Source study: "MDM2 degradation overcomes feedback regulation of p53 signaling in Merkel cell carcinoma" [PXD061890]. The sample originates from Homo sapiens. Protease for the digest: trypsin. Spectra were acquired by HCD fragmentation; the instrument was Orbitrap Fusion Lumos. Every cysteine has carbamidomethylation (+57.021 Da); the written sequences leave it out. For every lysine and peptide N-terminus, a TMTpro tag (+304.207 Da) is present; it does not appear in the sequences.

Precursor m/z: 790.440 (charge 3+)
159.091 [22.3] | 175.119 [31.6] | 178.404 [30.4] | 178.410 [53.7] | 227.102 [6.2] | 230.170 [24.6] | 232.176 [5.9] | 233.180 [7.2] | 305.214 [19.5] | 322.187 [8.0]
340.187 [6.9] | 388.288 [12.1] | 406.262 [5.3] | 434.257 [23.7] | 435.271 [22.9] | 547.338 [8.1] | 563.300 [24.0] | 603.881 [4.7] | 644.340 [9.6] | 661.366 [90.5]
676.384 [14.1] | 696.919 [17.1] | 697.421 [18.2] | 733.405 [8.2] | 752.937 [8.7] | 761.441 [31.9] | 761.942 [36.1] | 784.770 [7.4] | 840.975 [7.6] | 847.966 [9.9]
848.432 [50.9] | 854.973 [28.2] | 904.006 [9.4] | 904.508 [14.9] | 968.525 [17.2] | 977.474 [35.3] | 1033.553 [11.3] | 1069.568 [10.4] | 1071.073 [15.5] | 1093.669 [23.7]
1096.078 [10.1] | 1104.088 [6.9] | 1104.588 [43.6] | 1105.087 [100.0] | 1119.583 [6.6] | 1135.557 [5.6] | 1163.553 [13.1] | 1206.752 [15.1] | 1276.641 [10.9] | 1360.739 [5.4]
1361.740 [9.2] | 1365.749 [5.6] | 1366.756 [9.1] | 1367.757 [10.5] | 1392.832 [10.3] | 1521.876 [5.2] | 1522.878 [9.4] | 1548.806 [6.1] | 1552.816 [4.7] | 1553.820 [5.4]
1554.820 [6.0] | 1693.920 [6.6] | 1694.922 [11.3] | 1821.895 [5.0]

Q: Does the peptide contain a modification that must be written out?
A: Negative.

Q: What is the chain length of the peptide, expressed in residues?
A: 14 residues in total.

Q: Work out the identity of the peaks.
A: [(661.366, "y5"), (848.432, "b5"), (761.942, "y9(2+) M+1"), (977.474, "b6"), (761.441, "y9(2+)"), (175.119, "y1"), (854.973, "b9(2+)"), (563.300, "b2"), (434.257, "b1"), (1093.669, "y6"), (435.271, "y3"), (159.091, "immonium W"), (305.214, "whole tag"), (697.421, "y8(2+) M+1"), (968.525, "y13(2+)"), (696.919, "y8(2+)"), (1206.752, "y7"), (904.508, "y12(2+) M+1"), (676.384, "b3"), (1163.553, "b7"), (1694.922, "y11 M+1"), (1276.641, "b8"), (1392.832, "y8"), (644.340, "y5-NH3"), (904.006, "y12(2+)"), (1522.878, "y9 M+1"), (733.405, "b4"), (547.338, "y6(2+)"), (322.187, "y2"), (784.770, "p-NH3(3+)"), (340.187, "PEL internal"), (1693.920, "y11"), (227.102, "PE internal"), (1135.557, "a7"), (406.262, "a1"), (1521.876, "y9"), (603.881, "y7(2+)")]

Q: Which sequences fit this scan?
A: EELGDEWLKPELFR, 0.99

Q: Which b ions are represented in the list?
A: b1, b2, b3, b4, b5, b6, b7, b8 and b9.

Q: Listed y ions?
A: y1, y2, y3, y5, y6, y7, y8, y9, y11, y12 and y13.

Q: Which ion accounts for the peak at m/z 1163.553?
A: m/z 1163.553: b7, the first 7 residues (EELGDEW), charge 1+.